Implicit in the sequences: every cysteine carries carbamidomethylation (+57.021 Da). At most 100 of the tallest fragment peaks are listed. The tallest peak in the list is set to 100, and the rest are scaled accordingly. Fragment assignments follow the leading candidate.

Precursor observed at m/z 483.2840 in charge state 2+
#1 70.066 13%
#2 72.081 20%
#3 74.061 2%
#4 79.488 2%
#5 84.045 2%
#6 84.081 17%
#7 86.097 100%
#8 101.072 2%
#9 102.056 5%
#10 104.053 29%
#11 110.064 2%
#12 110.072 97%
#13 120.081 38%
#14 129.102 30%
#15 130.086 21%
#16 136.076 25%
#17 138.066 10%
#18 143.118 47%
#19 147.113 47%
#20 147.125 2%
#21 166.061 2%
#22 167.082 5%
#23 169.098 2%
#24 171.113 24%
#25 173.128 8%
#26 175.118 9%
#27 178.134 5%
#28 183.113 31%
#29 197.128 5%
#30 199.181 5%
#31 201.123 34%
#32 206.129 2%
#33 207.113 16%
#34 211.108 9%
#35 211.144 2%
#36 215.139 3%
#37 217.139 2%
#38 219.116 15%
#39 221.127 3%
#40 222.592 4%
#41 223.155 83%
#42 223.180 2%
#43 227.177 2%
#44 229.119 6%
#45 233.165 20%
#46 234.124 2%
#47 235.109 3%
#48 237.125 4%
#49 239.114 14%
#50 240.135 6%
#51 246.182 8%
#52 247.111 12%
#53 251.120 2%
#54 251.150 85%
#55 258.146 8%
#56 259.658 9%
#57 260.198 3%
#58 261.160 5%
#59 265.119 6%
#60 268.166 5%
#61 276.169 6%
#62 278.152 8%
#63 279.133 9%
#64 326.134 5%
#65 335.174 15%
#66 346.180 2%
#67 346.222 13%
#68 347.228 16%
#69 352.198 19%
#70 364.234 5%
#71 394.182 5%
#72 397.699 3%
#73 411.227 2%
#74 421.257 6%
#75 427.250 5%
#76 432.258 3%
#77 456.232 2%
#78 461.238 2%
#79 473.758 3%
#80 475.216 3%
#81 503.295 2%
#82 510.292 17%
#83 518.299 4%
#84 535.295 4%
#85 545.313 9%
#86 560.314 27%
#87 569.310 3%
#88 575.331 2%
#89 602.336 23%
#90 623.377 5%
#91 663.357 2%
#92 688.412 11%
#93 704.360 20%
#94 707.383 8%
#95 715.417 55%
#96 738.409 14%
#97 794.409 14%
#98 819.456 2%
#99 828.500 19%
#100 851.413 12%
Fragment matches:
y1: 147.113
y2: 278.152
y3: 335.174
y5: 545.313
y6: 602.336
y7: 715.417
y8: 828.500
b2: 251.150
b3: 364.234
b4: 421.257
b5: 518.299
b5++: 259.658
b7: 688.412
b8: 819.456
y1-H2O: 129.102
y1-NH3: 130.086
b3-H2O: 346.222
a2: 223.155
internal-LG-CO: 143.118
internal-LG: 171.113
internal-LL-CO: 199.181
internal-PL: 211.144
internal-LL: 227.177
internal-LGP: 268.166
immonium P: 70.066
immonium K-NH3: 84.081
immonium L/I: 86.097
immonium M: 104.053
immonium H: 110.072
Possible sequences:
#1 HLLGPLGMK (0.99)
PTMs: none
Elemental formula: C44H76N12O10S
Calculated mass: 964.5528 Da
Precursor error: +0.7 ppm
Share of listed intensity explained: 57%
Protein's organism: Psylliodes chrysocephalus
Observed mass: 964.553 Da
Stretches of unproven order: none

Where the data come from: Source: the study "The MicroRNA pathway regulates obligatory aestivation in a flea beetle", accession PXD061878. The sample was prepared from Psylliodes chrysocephalus. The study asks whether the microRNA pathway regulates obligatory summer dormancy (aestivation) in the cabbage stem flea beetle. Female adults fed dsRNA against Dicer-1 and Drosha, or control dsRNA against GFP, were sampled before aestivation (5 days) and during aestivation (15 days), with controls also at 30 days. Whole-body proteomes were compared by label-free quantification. Sample details: material: whole body, adult females (pool of 4). Digestion protease: trypsin. Acquired on Q Exactive with HCD.